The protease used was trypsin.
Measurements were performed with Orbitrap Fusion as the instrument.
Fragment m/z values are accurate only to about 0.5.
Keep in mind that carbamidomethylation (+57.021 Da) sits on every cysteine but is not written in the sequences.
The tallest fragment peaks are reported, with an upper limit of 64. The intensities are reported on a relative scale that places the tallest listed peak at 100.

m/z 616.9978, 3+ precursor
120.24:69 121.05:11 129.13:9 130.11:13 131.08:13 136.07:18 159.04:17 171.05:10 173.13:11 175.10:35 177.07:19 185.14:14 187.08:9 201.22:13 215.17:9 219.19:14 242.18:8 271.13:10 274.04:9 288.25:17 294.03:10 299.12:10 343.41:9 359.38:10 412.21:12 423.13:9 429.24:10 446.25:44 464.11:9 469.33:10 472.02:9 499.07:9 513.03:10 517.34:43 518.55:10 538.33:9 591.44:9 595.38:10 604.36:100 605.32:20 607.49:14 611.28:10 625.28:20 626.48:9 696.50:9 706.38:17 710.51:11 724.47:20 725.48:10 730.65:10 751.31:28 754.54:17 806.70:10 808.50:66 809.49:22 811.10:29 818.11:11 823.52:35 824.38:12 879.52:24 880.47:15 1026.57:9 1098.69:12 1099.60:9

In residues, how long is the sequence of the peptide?
Residue count: 18.

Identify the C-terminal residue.
It is arginine (R).

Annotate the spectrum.
| m/z | ion |
|---|---|
| 120.24 | imm F |
| 171.05 | b2 |
| 175.10 | y1 |
| 242.18 | a3 |
| 288.25 | y2 |
| 359.38 | y3 |
| 412.21 | b8 2+ |
| 429.24 | y4-NH3 |
| 446.25 | y4 |
| 517.34 | y5 |
| 538.33 | b5 |
| 604.36 | y6 |
| 605.32 | y6 isotope |
| 611.28 | p-H2O 3+ |
| 625.28 | b6 |
| 626.48 | b6 isotope |
| 706.38 | b7-H2O |
| 724.47 | b7 |
| 725.48 | b7 isotope |
| 751.31 | y7 |
| 808.50 | y8 |
| 809.49 | y8 isotope |
| 823.52 | b8 |
| 824.38 | b8 isotope |
| 879.52 | y9 |
| 880.47 | y9 isotope |
| 1026.57 | y10 |
| 1098.69 | b11 |
| 1099.60 | b11 isotope |

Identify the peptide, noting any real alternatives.
- LGVMHSVVFAGFSASALR | 99%

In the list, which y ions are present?
y1, y2, y3, y4, y5, y6, y7, y8, y9 and y10.

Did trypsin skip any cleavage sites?
No, none.

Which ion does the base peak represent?
m/z 604.36 corresponds to y6, i.e. the last 6 residues (SASALR), charge 1+.